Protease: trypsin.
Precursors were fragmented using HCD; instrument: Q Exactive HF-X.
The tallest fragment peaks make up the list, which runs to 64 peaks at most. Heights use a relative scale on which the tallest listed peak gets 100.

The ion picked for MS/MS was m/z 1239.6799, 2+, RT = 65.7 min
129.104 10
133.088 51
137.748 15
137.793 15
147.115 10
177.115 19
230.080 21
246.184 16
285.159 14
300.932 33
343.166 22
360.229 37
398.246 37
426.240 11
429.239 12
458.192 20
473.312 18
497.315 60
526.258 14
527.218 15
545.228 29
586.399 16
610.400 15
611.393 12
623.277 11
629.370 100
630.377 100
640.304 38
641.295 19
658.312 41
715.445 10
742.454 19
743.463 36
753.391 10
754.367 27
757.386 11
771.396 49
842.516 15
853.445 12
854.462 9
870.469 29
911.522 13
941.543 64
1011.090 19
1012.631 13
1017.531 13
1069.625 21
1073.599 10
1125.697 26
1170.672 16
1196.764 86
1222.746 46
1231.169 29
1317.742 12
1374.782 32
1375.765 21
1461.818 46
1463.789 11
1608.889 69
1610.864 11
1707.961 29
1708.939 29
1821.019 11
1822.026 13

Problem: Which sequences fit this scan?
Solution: NDIDSLLVFSGFTKPEELLNVK, probability 0.99

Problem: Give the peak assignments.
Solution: 129.104 (y1-H2O+) | 147.115 (y1+) | 230.080 (b2+) | 246.184 (y2+) | 343.166 (b3+) | 360.229 (y3+) | 429.239 (IDSL internal) | 458.192 (b4+) | 473.312 (y4+) | 527.218 (b5-H2O+) | 545.228 (b5+) | 586.399 (y5+) | 640.304 (b6-H2O+) | 641.295 (b6-NH3+) | 658.312 (b6+) | 715.445 (y6+) | 753.391 (b7-H2O+) | 754.367 (b7-NH3+) | 771.396 (b7+) | 853.445 (b8-NH3+) | 870.469 (b8+) | 941.543 (y8+) | 1011.090 (y18++) | 1017.531 (b9+) | 1069.625 (y9+) | 1170.672 (y10+) | 1231.169 (precursor-NH3++) | 1317.742 (y11+) | 1374.782 (y12+) | 1461.818 (y13+) | 1608.889 (y14+) | 1707.961 (y15+) | 1821.019 (y16+) | 1822.026 (y16+ isotope)